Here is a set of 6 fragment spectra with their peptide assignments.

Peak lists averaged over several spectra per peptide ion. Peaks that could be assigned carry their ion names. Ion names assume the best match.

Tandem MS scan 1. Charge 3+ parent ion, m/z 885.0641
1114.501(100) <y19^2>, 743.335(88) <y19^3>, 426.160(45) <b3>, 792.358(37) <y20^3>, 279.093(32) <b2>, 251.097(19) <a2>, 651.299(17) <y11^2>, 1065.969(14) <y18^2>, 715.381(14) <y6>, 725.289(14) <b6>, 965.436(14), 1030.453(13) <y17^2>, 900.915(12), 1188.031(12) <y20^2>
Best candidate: DYFPAMEMRPNPQC[+57.0215]SNPAC[+57.0215]VLR
Est. probability: 0.90
Other contenders: -

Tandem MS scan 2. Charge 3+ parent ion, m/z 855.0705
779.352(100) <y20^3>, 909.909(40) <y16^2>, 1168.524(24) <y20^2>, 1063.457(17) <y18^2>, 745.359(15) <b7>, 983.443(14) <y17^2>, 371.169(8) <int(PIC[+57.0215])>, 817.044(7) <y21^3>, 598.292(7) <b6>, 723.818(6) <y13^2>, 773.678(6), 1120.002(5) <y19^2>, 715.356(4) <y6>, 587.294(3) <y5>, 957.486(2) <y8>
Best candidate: GGIPIC[+57.0215]FPQFGNC[+57.0215]GTLEQHGFAR
Est. probability: 0.90
Other contenders: -

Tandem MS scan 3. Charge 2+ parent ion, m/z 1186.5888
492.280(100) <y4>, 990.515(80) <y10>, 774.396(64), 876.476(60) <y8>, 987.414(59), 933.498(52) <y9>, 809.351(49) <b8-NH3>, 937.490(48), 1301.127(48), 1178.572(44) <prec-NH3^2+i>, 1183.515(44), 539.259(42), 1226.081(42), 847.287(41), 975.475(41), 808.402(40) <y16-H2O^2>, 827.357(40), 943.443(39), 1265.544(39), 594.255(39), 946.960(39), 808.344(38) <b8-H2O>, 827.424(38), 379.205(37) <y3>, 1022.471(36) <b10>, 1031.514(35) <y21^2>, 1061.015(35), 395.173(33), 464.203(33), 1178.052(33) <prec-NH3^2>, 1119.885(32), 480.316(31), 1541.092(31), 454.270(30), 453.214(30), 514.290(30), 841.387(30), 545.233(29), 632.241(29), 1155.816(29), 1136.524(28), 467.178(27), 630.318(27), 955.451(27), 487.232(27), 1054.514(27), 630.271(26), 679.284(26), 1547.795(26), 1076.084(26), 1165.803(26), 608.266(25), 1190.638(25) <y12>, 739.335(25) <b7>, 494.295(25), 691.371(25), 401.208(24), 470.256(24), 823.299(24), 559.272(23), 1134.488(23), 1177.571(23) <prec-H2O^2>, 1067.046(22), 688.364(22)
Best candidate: FYLGGNSSPVC[+57.0215]SLGGPSSLLGFR
Est. probability: 0.90
Other contenders: -

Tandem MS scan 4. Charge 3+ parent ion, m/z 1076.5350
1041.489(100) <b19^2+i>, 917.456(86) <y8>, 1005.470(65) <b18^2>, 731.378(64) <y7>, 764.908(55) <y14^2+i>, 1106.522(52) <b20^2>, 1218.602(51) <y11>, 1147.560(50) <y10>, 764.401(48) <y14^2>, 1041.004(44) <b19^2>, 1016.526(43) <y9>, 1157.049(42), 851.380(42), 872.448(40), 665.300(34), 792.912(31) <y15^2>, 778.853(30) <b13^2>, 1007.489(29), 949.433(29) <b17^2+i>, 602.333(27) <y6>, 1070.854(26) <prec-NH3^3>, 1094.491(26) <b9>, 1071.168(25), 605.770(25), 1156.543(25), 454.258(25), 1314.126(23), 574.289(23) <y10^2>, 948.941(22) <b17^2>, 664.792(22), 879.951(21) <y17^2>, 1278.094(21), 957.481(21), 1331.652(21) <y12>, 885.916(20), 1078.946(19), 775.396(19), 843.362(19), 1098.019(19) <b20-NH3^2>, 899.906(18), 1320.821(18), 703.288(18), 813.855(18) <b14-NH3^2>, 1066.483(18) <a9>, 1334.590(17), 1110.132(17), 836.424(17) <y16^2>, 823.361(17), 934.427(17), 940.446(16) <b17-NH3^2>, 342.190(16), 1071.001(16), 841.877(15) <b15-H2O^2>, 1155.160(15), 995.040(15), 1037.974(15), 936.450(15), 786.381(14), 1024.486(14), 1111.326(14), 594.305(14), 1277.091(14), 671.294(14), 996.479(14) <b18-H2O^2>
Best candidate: ERPFFSGLC[+57.0215]DFLSSGPVLAMVWEGEGVIK
Est. probability: 0.90
Other contenders: -

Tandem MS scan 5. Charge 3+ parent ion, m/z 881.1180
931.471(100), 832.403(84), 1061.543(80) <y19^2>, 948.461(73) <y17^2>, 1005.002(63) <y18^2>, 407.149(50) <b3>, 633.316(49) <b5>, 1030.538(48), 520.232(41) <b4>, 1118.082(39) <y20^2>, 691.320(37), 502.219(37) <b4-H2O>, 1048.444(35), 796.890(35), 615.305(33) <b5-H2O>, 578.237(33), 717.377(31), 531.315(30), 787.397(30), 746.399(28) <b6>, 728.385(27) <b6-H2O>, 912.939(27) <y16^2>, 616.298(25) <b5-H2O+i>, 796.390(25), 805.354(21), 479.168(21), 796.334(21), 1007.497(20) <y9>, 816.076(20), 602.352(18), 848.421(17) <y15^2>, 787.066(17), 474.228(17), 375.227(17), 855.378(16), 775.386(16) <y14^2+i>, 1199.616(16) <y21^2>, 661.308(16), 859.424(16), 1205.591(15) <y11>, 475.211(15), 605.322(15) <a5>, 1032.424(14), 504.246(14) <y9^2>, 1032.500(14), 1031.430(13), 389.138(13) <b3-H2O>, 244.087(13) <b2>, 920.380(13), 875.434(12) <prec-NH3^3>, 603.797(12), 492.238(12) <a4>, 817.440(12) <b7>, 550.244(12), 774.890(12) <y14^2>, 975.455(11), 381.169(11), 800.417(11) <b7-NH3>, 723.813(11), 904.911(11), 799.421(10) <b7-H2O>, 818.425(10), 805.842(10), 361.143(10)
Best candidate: ENYILIAEFTNKPTPDEITSAFK
Est. probability: 0.90
Other contenders: -

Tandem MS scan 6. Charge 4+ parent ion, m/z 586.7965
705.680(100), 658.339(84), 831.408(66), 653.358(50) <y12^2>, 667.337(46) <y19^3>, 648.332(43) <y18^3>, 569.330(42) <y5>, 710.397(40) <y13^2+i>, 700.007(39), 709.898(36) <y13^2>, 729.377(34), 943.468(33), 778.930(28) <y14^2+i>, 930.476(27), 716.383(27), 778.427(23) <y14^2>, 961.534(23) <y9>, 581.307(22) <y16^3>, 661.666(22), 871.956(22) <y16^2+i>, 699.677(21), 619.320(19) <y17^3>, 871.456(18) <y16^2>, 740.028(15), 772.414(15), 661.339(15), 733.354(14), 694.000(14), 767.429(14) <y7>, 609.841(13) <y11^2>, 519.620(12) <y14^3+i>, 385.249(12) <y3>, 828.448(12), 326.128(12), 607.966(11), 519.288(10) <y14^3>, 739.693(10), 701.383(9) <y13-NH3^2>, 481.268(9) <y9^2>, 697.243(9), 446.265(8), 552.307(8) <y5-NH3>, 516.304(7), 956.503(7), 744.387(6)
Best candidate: ETNGSNGEHISTRPPPTPSPLR
Est. probability: 0.99
Other contenders: -

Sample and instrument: This one is from Zea mays. Note that fragmentation was by CID.